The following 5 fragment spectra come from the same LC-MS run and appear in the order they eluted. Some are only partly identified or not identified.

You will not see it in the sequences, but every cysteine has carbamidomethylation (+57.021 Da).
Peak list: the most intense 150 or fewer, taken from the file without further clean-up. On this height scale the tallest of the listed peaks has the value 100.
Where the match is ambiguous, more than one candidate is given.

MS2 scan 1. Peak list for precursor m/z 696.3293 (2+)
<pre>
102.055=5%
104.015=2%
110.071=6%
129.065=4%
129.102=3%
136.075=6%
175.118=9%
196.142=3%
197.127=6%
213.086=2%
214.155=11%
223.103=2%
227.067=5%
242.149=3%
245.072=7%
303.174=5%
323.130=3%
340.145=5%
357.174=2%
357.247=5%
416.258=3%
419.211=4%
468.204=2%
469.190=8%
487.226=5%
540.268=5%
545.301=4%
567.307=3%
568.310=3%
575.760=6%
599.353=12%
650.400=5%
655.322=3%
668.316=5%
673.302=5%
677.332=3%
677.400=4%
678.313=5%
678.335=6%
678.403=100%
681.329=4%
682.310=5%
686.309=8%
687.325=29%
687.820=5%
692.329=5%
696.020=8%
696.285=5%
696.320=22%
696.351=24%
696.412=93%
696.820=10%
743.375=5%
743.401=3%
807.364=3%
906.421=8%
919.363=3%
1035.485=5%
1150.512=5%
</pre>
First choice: QIDEVDM[+15.9949]ELQR, 0.99
Modifications: oxidation on M7; Matched intensity: 30%; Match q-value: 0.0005
Fragment matches:
mz,ion
102.055,imm. E
175.118,y1
214.155,a2
242.149,b2
303.174,y2
340.145,b3-NH3
357.174,b3
416.258,y3
468.204,b4-H2O
469.190,b4-NH3
545.301,y4
575.760,y9(2+)
682.310,b6-H2O
687.325,precursor-H2O(2+)
687.820,precursor-H2O(2+) isotope
692.329,y5
696.320,precursor(2+)
696.820,precursor(2+) isotope
807.364,y6
906.421,y7
1035.485,y8
1150.512,y9

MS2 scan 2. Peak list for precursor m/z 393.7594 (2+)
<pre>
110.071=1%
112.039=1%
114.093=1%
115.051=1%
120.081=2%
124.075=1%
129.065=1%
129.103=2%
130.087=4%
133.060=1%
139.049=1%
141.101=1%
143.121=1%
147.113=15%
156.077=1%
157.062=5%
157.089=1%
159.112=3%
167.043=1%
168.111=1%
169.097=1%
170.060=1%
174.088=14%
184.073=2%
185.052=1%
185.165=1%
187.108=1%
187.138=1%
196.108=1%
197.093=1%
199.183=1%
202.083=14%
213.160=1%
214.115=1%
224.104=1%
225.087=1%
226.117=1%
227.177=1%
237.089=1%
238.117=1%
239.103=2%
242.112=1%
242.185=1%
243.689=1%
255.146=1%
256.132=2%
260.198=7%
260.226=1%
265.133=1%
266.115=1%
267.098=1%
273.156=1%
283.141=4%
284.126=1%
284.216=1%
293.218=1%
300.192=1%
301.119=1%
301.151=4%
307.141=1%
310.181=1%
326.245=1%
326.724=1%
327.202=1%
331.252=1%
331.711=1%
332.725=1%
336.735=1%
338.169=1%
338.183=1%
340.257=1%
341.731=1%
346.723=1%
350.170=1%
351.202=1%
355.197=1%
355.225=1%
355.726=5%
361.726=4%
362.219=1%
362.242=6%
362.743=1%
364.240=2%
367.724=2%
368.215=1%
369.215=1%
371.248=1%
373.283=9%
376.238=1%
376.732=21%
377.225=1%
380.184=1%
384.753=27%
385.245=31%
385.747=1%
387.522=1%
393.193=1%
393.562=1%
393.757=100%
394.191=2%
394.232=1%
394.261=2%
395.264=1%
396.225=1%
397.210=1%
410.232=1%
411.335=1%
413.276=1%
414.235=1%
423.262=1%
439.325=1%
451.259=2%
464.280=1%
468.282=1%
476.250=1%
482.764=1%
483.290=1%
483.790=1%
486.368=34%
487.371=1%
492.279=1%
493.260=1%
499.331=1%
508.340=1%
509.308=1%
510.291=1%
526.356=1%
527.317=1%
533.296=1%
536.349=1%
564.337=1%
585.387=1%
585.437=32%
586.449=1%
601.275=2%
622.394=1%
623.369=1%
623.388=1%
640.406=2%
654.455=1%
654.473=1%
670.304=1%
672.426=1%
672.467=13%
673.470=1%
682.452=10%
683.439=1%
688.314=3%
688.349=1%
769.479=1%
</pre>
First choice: NSVLLIK, 0.99
Modifications: none; Matched intensity: 75%; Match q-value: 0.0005
Fragment matches:
mz,ion
129.103,y1-H2O
130.087,y1-NH3
147.113,y1
159.112,internal-SV-CO
169.097,internal-SV-H2O
174.088,a2
184.073,b2-H2O
185.165,internal-VL-CO
187.108,internal-SV
199.183,internal-LL-CO
202.083,b2
213.160,internal-VL
227.177,internal-LL
242.185,y2-H2O
243.689,y4(2+)
260.198,y2
273.156,a3
283.141,b3-H2O
284.126,b3-NH3
293.218,y5(2+)
300.192,internal-SVL
301.151,b3
326.245,internal-VLL
336.735,y6(2+)
373.283,y3
384.753,precursor-H2O(2+)
385.245,precursor-NH3(2+)
385.747,precursor-NH3(2+) isotope
393.757,precursor(2+)
394.261,precursor(2+) isotope
396.225,b4-H2O
397.210,b4-NH3
413.276,internal-SVLL
414.235,b4
486.368,y4
487.371,y4 isotope
509.308,b5-H2O
510.291,b5-NH3
527.317,b5
585.437,y5
622.394,b6-H2O
623.369,b6-NH3
640.406,b6
654.455,y6-H2O
672.467,y6
673.470,y6 isotope

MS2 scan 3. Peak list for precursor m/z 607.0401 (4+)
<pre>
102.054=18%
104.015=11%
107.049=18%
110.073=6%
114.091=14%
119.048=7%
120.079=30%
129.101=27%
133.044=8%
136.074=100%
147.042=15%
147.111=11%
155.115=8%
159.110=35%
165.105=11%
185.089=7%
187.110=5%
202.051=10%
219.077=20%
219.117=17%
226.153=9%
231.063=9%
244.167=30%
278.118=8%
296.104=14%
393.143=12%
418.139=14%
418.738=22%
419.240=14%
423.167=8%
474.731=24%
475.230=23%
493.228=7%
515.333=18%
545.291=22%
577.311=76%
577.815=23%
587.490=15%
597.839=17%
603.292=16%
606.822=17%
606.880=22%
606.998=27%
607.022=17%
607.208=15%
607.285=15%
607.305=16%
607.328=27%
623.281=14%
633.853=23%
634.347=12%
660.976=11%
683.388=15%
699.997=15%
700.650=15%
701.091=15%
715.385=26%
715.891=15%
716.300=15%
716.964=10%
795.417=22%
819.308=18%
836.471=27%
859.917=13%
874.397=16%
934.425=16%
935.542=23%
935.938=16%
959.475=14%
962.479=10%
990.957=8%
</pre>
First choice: SVDNYQECYLAM[+15.9949]VPSHAVVAR, 0.90
Modifications: oxidation on M12; Matched intensity: 40%; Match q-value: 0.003
Fragment matches:
mz,ion
102.054,imm. E
110.073,imm. H
133.044,imm. C(cam)
136.074,imm. Y
159.110,a2
187.110,b2
393.143,internal-DNY
418.139,internal-QEC
418.738,y8(2+)
419.240,y8(2+) isotope
515.333,y5
577.311,y11(2+)
577.815,y11(2+) isotope
633.853,y12(2+)
683.388,y13-CH4SO(2+)
715.385,y13(2+)
715.891,y13(2+) isotope
819.308,b7-NH3
836.471,y8
859.917,y15(2+)
935.542,y9

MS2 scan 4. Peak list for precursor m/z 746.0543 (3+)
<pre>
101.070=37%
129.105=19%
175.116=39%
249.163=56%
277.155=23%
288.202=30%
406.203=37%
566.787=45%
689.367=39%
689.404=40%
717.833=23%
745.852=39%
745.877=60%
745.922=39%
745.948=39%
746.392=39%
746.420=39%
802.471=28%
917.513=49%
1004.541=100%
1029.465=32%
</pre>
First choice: LYEKDSAPNTLSDLTTQALR, 0.90
Modifications: none; Matched intensity: 54%; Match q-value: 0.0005
Fragment matches:
mz,ion
101.070,imm. Q
175.116,y1
249.163,a2
277.155,b2
288.202,y2
406.203,b3
689.404,y6
717.833,b13(2+)
802.471,y7
917.513,y8
1004.541,y9

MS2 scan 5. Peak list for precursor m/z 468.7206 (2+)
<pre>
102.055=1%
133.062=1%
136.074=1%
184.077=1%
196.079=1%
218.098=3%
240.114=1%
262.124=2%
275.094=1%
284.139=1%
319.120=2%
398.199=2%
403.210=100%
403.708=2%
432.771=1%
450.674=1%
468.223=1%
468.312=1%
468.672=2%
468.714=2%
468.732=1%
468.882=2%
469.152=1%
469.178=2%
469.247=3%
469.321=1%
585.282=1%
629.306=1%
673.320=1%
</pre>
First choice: unknown

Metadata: Digestion protease: trypsin. Tandem mass spectra were obtained by HCD.